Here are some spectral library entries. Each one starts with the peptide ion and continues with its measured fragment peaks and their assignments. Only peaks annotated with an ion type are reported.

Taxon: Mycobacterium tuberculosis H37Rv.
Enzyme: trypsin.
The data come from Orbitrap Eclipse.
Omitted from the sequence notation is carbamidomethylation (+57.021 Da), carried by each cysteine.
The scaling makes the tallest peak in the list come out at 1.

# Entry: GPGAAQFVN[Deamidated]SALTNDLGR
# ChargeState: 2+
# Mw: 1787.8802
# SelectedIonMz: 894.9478
175.119 [0.207] (y1),
212.103 [0.111] (b3),
226.118 [0.159] (int. PGA),
232.141 [0.123] (y2),
255.145 [0.185] (a4),
283.141 [0.219] (b4),
297.158 [0.083] (int. PGAA),
326.183 [0.187] (a5),
345.225 [0.264] (y3),
354.177 [0.155] (b5),
425.216 [0.081] (int. PGAAQ),
460.256 [0.096] (y4),
465.210 [0.141] (b6-NH3),
482.234 [0.098] (b6),
629.305 [0.128] (b7),
675.343 [0.166] (y6),
710.357 [0.087] (b8-H2O),
728.381 [0.123] (b8),
859.465 [0.132] (y8),
885.944 [0.069] (precursor-H2O++),
946.494 [0.468] (y9),
1061.524 [1.000] (y10),
1142.581 [0.357] (y11-H2O),
1160.591 [0.586] (y11),
1289.648 [0.252] (y12-H2O),
1307.657 [0.433] (y12),
1418.692 [0.088] (y13-NH3),
1435.713 [0.084] (y13)
Estimated confidence: 0.99